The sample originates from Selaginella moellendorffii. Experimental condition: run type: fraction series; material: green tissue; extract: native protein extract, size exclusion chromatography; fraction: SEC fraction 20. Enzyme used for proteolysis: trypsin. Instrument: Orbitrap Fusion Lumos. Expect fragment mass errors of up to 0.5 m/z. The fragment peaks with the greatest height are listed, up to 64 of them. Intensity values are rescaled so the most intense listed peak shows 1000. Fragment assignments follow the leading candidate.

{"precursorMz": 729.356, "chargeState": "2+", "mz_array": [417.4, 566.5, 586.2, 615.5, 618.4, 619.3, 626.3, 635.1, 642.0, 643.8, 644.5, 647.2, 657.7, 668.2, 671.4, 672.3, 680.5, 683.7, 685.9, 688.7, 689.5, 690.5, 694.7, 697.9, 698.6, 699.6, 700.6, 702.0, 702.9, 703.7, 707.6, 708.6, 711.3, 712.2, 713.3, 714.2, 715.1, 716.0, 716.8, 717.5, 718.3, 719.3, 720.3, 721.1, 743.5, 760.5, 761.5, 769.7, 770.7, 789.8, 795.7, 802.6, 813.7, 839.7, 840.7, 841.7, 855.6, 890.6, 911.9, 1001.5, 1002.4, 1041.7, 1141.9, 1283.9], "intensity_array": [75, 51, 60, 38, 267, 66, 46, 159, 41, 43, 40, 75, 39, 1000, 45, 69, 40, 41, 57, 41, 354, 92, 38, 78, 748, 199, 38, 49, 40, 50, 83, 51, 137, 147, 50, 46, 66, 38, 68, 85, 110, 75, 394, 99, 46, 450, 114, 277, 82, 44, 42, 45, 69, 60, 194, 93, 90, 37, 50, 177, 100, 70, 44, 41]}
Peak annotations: y3 +EIR 417.4, y6 +PAL 698.6, y7 +A 769.7, y8 +A 840.7, y12^2 635.1, b5 618.4, b6 +A 689.5, b7 +A 760.5, b10 +PAL 1041.7, b12 +EI 1283.9, y6-H2O 680.5, b6-H2O 671.4, b6-NH3 672.3, b7-NH3 743.5, precursor-H2O^2 720.3, b5 13C 619.3, b6 13C 690.5, y6 13C 699.6, b7 13C 761.5, y7 13C 770.7, y8 13C 841.7
Peptide: [Acetyl]-M[Oxidation]QDNAAAPALEIR
Certainty: near certain, 99%
Close rivals: none
PTMs: acetylation on the N-terminus and oxidation on M1; Chemical formula: C60H100N18O22S; Monoisotopic mass: 1456.6980 Da; Bonds covered: 6 of 12; Protein match: arginine--tRNA ligase (SELMODRAFT_140217, D8QP34); Location: 1-13; Protein's organism: Selaginella moellendorffii